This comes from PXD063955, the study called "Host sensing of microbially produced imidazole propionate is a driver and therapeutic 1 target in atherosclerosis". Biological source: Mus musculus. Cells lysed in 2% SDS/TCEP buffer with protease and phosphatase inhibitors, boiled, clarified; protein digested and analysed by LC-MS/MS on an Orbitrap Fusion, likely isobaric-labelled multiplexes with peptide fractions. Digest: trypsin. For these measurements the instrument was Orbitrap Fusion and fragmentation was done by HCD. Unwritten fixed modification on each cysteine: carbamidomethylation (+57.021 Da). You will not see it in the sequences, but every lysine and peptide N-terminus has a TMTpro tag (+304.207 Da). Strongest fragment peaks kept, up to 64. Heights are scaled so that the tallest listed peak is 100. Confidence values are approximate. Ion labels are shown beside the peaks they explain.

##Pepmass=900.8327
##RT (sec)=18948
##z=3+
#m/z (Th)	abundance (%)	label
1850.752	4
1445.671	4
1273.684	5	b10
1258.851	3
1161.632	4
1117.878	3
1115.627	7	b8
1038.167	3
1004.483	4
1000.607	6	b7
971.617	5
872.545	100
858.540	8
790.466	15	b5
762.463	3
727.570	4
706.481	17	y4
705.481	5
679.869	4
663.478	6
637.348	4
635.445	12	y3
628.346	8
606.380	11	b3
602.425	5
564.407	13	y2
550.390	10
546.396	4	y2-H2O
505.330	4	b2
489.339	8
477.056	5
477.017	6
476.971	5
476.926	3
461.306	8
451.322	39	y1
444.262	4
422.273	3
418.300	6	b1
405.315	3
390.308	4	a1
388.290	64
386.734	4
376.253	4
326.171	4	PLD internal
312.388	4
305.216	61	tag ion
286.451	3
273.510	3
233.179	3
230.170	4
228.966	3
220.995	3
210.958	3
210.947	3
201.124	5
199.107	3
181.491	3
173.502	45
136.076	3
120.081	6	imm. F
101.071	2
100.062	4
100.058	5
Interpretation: LSTPSPLDGTFCVDSIAALK
Confidence: 99%
Molecular formula: C108[13C]14H200N24[15N]4O37S
Precursor error: +2.3 ppm
Matched intensity: 35%
Bonds covered: 11 of 19
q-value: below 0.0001
Protein's organism: Mus musculus
Measured neutral mass: 2699.476 Da
Order taken from the database: P4-S5, P6-L7, G9-T10, F11-I16